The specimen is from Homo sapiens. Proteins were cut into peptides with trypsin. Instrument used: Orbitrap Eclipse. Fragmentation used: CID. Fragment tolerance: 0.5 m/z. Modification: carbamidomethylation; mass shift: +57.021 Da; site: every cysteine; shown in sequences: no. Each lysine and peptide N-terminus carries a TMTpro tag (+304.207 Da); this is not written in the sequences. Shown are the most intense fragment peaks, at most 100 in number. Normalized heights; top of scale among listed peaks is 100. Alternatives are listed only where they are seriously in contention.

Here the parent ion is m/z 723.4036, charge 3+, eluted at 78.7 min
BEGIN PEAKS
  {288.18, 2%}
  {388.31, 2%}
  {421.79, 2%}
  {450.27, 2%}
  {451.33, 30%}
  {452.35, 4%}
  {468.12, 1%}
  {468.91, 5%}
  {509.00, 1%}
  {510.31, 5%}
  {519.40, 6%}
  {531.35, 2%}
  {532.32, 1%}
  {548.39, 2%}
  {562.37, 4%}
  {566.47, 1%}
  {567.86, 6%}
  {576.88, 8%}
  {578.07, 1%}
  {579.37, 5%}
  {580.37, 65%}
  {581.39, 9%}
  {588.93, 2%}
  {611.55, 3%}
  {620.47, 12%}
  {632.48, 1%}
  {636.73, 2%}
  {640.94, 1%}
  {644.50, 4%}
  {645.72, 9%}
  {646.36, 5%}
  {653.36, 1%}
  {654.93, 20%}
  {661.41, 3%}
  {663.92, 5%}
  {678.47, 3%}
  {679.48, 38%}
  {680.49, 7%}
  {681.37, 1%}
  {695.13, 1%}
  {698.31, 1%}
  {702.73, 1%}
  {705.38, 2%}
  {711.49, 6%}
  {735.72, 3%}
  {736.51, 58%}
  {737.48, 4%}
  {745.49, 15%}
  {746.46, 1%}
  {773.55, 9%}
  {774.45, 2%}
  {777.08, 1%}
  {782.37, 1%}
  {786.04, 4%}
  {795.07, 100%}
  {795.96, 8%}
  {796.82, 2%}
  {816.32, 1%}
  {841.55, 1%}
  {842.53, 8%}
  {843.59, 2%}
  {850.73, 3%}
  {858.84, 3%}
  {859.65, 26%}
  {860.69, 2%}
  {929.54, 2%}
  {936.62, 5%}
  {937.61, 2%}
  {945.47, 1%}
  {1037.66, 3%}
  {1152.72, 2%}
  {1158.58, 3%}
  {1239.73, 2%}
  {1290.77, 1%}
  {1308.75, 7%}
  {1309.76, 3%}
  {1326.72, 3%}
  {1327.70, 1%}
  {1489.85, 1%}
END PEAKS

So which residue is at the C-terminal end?
Lysine, i.e. K.

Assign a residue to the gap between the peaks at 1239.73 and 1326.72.
The interval measures 86.99 and matches serine (S), residue mass 87.03.

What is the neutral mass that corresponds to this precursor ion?
Subtract 1.00728 from the m/z and multiply the result by 3: 2167.189 Da.

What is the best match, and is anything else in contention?
LLLEYTDSSYVEK
Conf.: 0.99
Close rivals: nothing close

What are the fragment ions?
y4²⁺ 421.79, y1 451.33, y1 M+1 452.35, b6-H2O²⁺ 510.31, b6²⁺ 519.40, y2-H2O 562.37, b7-H2O²⁺ 567.86, b7²⁺ 576.88, y2 580.37, y2 M+1 581.39, b8-H2O²⁺ 611.55, b8²⁺ 620.47, b3 644.50, b9-H2O²⁺ 654.93, y3-H2O 661.41, b9²⁺ 663.92, y3 679.48, y3 M+1 680.49, b10-H2O²⁺ 736.51, b10²⁺ 745.49, b4 773.55, b4 M+1 774.45, b11-H2O²⁺ 786.04, b11²⁺ 795.07, y4 842.53, y4 M+1 843.59, b12²⁺ 859.65, b5 936.62, b5 M+1 937.61, b6 1037.66, b7 1152.72, b8 1239.73, b9-H2O 1308.75, b9-H2O M+1 1309.76, b9 1326.72, b9 M+1 1327.70, b10 1489.85

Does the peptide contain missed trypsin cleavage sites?
No missed cleavages.

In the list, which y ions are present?
y1, y2, y3 and y4.

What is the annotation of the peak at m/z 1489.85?
The ion b10 accounts for m/z 1489.85: the first 10 residues (LLLEYTDSSY), charge 1+.